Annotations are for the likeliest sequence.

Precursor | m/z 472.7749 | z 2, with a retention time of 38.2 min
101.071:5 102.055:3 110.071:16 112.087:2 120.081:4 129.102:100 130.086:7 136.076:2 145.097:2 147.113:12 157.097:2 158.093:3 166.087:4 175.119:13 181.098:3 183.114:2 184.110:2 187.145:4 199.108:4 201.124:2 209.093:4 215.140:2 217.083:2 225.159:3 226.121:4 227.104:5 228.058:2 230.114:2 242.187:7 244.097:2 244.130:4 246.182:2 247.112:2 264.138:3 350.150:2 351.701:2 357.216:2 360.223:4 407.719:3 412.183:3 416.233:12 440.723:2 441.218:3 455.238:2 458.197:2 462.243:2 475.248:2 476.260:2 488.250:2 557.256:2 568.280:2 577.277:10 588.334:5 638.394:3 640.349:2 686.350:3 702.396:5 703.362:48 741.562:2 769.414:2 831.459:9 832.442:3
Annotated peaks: 129.102 (y1-H2O) | 703.362 (y6) | 147.113 (y1) | 416.233 (y7++) | 831.459 (y7) | 242.187 (b2) | 130.086 (y1-NH3) | 588.334 (y5) | 360.223 (y3) | 407.719 (y7-NH3++) | 225.159 (b2-NH3) | 357.216 (b3) | 475.248 (y4) | 246.182 (y2)
Suggested sequence: LKDLDNVK 0.65; alternatively LKDIDNVK 0.35
The I/L forms fit the peaks equally well.
Neutral mass: 943.535 Da

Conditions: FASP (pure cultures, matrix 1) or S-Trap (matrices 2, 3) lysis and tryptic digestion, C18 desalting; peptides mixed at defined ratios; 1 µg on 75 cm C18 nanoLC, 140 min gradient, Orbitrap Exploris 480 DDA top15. Proteins were cut into peptides with trypsin. The fragmentation method was HCD, and the measurements were made on Orbitrap Exploris 480.